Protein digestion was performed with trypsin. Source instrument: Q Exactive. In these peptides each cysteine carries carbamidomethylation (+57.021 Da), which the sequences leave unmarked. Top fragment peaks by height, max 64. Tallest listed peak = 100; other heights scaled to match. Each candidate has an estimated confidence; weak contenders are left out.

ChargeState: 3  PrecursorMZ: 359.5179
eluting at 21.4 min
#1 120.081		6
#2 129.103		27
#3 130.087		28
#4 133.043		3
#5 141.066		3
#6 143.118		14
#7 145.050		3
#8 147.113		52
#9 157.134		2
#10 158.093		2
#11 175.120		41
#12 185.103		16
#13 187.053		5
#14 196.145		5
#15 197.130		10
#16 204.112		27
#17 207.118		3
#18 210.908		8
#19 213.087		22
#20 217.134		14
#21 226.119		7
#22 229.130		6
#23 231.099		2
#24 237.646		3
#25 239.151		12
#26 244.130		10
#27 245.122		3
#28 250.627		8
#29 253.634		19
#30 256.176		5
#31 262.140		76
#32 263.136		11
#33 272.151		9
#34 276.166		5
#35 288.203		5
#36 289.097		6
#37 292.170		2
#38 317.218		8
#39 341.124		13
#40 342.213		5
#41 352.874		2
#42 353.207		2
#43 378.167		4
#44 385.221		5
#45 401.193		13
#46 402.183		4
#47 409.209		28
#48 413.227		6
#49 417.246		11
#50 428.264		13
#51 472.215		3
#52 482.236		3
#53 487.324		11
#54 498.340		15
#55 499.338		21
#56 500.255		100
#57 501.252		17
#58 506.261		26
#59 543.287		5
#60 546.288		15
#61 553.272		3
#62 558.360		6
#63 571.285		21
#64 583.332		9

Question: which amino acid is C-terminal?
K (lysine).

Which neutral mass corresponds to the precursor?
1075.532 Da = 3 × (m/z − 1.00728).

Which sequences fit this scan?
#1 VREDAPFDK	confident

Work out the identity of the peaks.
120.081 -> b2-NH3++, 129.103 -> y1-H2O, 130.087 -> y1-NH3, 147.113 -> y1, 239.151 -> b2-NH3, 244.130 -> y2-H2O, 245.122 -> y4-NH3++, 250.627 -> b4++, 253.634 -> y4++, 256.176 -> b2, 262.140 -> y2, 385.221 -> b3, 402.183 -> y7-H2O++, 409.209 -> y3, 472.215 -> int REDA, 482.236 -> b4-H2O, 506.261 -> y4, 543.287 -> a5, 553.272 -> b5-H2O, 571.285 -> b5

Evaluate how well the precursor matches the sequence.
Calculated m/z: 359.5172; error: +1.9 ppm.